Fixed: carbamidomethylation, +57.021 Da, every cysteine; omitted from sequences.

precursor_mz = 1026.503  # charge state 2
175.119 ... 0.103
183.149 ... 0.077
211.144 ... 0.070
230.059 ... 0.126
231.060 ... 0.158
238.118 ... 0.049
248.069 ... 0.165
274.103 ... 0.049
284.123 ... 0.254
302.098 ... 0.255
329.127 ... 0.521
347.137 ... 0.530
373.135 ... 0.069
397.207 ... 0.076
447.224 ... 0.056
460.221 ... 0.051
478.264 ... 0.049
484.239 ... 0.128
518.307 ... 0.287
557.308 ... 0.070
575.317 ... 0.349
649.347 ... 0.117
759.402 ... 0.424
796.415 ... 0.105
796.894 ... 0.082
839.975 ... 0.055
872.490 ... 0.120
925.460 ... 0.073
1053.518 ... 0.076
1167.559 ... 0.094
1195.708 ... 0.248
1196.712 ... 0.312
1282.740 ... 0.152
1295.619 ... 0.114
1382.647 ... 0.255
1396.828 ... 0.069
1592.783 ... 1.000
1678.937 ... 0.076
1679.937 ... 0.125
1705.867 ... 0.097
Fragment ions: 1592.783 (y13), 347.137 (b3), 329.127 (b3-H2O), 518.307 (y4), 1382.647 (y11), 248.069 (b2), 230.059 (b2-H2O), 649.347 (y5), 1295.619 (y10), 796.415 (y6), 175.119 (y1), 1705.867 (y14), 1167.559 (y9), 796.894 (y13²⁺), 183.149 (int. LP-CO), 1053.518 (y8), 925.460 (y7), 211.144 (int. LP), 460.221 (b4)
Putative peptide: CSVLPLSQNQEFMPFVR - 99%
Modified residues: only the fixed ones; Matched intensity: 56%; Taxon: Sparus aurata
Probably mixed in: DDAAPADLSPILLPSPPAYK (2+, m/z 1026.04): 231.060 (b2), 302.098 (b3), 373.135 (b4), 478.264 (y4), 575.317 (y5), 759.402 (y7), 872.490 (y8), 1195.708 (y11), 1282.740 (y12), 1678.937 (y16)

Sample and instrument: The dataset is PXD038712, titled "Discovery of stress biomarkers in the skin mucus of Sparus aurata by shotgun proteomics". Sample species: Sparus aurata. The sample: material: skin mucus; treatment: hypoxia. Proteins were cut into peptides with trypsin. Instrument | Q Exactive.